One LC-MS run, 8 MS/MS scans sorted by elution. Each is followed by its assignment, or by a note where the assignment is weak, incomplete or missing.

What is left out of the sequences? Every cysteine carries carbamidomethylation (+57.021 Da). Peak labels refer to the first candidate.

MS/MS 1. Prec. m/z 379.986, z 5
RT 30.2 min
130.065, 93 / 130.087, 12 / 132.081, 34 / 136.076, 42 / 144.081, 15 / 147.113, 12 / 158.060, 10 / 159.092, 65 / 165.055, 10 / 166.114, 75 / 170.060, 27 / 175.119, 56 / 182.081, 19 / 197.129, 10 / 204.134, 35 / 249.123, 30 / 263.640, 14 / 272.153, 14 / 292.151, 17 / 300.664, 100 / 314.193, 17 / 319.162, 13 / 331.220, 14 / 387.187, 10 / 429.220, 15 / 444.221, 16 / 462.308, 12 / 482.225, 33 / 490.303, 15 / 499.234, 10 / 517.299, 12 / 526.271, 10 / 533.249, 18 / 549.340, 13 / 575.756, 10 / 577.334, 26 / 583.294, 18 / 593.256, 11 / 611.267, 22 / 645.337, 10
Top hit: no peptide assigned

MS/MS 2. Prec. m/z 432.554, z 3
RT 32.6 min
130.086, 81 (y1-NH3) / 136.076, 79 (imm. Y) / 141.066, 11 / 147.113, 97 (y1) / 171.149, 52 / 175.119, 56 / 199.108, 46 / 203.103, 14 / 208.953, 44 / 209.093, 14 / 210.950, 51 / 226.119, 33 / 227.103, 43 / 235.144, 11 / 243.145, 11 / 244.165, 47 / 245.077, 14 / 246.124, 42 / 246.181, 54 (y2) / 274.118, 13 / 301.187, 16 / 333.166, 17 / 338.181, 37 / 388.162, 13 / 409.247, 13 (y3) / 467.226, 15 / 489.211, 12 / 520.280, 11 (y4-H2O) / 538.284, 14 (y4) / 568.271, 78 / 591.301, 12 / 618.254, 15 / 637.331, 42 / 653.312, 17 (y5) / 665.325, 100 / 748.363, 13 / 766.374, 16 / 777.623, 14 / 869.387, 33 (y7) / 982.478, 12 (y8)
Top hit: ANKISEDEYVK [almost certain]

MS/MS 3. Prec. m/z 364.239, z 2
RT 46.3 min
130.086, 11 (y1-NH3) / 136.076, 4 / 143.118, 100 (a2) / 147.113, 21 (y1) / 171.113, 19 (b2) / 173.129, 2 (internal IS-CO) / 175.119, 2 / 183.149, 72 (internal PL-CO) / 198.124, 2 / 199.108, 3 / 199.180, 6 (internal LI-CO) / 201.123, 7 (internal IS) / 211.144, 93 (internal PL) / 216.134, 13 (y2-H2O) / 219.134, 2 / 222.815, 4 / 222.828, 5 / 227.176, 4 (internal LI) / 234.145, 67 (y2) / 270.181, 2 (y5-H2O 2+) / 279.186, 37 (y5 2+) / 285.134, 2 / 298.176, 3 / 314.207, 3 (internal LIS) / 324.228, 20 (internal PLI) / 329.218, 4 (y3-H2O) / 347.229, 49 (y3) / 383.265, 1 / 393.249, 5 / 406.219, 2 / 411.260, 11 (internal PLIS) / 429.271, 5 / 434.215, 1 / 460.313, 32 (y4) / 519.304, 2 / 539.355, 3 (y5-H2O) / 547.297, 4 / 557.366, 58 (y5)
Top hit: AVPLISK [about even]; AVPLLSK [about even]

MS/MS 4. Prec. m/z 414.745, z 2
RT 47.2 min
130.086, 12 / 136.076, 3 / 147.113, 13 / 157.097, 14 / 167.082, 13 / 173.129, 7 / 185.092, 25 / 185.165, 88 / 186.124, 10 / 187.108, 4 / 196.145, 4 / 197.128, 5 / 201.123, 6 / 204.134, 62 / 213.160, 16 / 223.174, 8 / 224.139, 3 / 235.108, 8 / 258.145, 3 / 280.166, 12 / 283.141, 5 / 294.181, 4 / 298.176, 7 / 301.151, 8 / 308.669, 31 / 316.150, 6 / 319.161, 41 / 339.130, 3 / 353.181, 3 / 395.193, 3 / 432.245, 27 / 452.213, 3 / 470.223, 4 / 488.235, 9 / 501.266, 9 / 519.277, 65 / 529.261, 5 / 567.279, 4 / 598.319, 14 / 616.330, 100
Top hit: no confident match

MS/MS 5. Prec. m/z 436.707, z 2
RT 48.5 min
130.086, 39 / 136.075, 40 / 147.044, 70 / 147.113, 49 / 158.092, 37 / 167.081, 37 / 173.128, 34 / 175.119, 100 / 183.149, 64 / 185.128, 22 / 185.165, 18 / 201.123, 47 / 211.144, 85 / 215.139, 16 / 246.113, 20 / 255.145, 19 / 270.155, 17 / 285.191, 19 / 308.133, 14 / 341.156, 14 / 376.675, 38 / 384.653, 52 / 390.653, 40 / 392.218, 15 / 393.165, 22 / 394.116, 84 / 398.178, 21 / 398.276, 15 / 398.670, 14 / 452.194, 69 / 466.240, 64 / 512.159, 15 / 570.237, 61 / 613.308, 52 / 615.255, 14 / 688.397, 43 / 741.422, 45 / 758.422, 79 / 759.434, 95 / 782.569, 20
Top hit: none found

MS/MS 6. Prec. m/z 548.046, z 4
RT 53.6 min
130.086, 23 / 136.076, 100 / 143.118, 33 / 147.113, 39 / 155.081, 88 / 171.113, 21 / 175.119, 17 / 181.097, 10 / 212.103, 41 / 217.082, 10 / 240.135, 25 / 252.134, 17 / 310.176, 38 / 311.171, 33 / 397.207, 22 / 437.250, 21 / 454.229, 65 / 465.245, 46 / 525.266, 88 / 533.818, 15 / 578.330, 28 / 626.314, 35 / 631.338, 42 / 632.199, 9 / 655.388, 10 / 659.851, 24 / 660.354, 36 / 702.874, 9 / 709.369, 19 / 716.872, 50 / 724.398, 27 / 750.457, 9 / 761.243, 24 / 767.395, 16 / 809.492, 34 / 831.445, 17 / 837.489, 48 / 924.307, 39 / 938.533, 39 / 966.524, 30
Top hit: not identified

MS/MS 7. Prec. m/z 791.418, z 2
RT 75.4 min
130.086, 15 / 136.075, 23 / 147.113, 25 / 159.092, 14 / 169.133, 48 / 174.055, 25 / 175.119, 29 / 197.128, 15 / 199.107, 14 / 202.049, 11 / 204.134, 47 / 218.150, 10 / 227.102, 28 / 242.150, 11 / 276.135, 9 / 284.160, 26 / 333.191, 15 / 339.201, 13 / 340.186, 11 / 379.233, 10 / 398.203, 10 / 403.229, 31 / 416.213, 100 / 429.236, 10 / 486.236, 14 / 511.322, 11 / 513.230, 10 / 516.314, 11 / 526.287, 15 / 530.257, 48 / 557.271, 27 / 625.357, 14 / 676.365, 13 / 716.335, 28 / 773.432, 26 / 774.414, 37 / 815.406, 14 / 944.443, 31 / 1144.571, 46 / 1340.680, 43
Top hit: not identified

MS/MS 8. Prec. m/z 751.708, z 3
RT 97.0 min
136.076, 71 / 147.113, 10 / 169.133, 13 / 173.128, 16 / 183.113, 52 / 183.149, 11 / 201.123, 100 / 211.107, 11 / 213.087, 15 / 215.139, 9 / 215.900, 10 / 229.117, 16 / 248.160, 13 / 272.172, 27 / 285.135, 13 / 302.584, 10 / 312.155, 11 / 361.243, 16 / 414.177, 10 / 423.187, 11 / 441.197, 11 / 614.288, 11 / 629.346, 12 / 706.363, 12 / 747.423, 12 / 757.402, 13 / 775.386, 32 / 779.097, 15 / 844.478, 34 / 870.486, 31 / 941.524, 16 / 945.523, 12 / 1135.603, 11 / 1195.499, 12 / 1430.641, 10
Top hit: none found

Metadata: Sample origin: Cajanus cajan. Experimental condition: material: leaf. Protease: trypsin. Run on Q Exactive HF.